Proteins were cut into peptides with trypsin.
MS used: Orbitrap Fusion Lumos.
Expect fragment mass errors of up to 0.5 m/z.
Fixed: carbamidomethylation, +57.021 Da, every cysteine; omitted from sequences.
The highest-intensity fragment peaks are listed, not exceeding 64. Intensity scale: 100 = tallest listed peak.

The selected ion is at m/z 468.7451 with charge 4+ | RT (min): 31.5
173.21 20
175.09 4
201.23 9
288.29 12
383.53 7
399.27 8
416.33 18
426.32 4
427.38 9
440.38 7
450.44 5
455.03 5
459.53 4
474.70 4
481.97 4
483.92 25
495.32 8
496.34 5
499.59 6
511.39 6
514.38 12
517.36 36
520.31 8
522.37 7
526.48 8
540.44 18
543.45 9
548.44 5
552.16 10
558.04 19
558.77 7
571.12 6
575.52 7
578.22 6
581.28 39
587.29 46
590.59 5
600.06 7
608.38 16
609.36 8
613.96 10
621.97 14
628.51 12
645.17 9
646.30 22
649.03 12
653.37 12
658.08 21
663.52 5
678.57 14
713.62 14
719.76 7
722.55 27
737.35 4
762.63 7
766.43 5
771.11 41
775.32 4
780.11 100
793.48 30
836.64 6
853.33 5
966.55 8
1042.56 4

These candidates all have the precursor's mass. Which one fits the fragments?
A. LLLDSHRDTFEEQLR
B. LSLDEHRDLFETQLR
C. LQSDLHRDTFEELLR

Chosen: B (LSLDEHRDLFETQLR). Matched b and y ion counts: 9 for A, 22 for B and 6 for C.

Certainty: 0.99
Marked peaks:
175.09: y1
288.29: y2
416.33: y3
517.36: y4
646.30: y5
793.48: y6
511.39: y8++
658.08: y10++
722.55: y11++
780.11: y12++
836.64: y13++
558.04: y13+++
587.29: y14+++
201.23: b2
426.32: b7++
966.55: b8
483.92: b8++
540.44: b9++
613.96: b10++
678.57: b11++
399.27: y3-NH3
649.03: y10-H2O++
713.62: y11-H2O++
771.11: y12-H2O++
173.21: a2